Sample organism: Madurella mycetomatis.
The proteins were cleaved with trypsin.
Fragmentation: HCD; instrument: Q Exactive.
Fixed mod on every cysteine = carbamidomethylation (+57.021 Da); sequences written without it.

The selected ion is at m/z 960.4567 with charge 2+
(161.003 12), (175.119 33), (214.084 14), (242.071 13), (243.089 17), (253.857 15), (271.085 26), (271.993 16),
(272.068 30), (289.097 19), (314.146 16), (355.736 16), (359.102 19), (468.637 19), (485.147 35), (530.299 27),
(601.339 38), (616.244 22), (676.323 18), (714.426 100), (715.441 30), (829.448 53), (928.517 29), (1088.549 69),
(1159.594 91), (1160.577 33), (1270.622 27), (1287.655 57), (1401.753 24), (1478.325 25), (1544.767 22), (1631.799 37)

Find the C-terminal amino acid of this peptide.
Arginine (R)

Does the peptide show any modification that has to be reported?
No reportable modification.

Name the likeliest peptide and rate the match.
QCSSGLQACVDIANQIR
Probability correct: 99%

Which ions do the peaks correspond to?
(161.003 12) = n/a, (175.119 33) = y1, (214.084 14) = n/a, (242.071 13) = n/a, (243.089 17) = n/a, (253.857 15) = n/a, (271.085 26) = b2-H2O, (271.993 16) = n/a,
(272.068 30) = b2-NH3, (289.097 19) = b2, (314.146 16) = int ANQ, (355.736 16) = n/a, (359.102 19) = b3-NH3, (468.637 19) = n/a, (485.147 35) = n/a, (530.299 27) = y4,
(601.339 38) = y5, (616.244 22) = b6-NH3, (676.323 18) = n/a, (714.426 100) = y6, (715.441 30) = n/a, (829.448 53) = y7, (928.517 29) = y8, (1088.549 69) = y9,
(1159.594 91) = y10, (1160.577 33) = n/a, (1270.622 27) = y11-NH3, (1287.655 57) = y11, (1401.753 24) = n/a, (1478.325 25) = n/a, (1544.767 22) = y14, (1631.799 37) = y15

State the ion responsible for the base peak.
m/z: 714.426 | Ion: y6 | Description: the last 6 residues (IANQIR), charge 1+